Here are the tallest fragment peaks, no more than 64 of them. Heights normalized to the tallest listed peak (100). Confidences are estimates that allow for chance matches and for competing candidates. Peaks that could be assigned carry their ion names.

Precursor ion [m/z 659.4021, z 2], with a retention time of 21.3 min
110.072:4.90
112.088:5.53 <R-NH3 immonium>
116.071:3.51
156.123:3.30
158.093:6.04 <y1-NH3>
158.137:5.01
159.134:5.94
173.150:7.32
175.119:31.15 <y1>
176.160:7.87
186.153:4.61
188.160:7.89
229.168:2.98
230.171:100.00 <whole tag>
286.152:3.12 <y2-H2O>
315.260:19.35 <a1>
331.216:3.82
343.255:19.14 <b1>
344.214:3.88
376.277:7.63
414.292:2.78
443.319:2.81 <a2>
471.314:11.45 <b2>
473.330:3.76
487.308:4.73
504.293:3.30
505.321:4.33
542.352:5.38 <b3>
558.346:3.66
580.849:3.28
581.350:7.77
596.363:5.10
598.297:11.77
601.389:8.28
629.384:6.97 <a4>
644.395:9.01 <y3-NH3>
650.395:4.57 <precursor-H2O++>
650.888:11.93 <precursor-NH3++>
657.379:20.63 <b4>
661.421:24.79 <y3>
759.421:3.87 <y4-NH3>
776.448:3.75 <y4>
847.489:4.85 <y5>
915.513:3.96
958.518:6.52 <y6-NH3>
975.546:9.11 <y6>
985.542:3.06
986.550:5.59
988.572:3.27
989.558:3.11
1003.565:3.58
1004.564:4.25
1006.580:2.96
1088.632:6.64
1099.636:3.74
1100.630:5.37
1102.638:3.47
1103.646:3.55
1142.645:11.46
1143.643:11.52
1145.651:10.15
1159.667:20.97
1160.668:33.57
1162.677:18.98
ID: [TMT6plex]-IQADK[TMT6plex]ER [95%]
Modified residues: a TMT 6/10/11-plex tag on the N-terminus and a TMT 6/10/11-plex tag on K5 | Chemical formula: C51[13C]8H102N14[15N]2O17 | Precursor error: +6.0 ppm | Backbone bonds with an ion: 5 of 6 | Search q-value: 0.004 | Neutral mass: 1316.790 Da

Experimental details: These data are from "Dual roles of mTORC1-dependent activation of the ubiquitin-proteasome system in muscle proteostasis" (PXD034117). The origin of the sample is Mus musculus. Protein digestion was performed with trypsin. Acquisition instrument: Q Exactive HF.